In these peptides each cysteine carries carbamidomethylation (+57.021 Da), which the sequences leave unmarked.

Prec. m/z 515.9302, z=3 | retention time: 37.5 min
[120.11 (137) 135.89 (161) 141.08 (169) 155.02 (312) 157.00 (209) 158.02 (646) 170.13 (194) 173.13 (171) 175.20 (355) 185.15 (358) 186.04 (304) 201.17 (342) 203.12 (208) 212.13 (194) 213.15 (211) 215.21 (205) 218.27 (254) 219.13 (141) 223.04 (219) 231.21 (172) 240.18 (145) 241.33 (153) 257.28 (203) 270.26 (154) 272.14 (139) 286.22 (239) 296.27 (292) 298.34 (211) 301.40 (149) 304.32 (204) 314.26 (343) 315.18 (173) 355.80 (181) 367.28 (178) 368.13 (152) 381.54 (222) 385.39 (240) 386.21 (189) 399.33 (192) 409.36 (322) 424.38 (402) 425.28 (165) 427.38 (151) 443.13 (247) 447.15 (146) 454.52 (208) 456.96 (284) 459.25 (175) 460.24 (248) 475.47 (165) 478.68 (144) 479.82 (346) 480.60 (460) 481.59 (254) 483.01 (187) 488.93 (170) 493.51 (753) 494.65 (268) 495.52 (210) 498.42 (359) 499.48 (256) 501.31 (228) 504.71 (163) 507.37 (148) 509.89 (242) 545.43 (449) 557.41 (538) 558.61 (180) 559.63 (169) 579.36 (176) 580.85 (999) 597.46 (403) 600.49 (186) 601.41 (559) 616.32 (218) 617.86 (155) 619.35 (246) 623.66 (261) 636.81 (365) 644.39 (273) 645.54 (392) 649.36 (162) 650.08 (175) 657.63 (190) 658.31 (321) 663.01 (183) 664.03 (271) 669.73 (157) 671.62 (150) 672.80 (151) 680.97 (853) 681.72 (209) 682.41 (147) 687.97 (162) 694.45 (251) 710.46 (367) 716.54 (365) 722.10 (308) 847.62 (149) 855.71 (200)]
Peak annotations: 175.20 is y1 +R, 304.32 is y2 +E, 460.24 is y4 +GV, 597.46 is y5 +H, 710.46 is y6 +L, 847.62 is y7 +H, 424.38 is y7(2+), 488.93 is y8(2+) +E, 545.43 is y9(2+) +L, 580.85 is y10(2+) +A, 645.54 is y11(2+) +E, 680.97 is y12(2+) +A, 716.54 is y13(2+) +A, 257.28 is b3 +NAA, 475.47 is b9(2+), 158.02 is a2
Assignment: NAAEALEHLHGVER 99%
Elemental formula: C65H104N22O22; Intensity explained: 25%; Backbone bonds with an ion: 12 of 13; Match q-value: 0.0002; Order taken from the database: G11-V12

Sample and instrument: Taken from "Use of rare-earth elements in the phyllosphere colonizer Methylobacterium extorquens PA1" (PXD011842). The specimen is from Methylorubrum extorquens PA1. Conditions of this sample: strain: PA1; material: bacterial cells. Protein cleavage by trypsin. Fragmentation by HCD; spectra measured on Orbitrap Fusion. Fragments were measured at unit resolution, so match them within 0.5 m/z.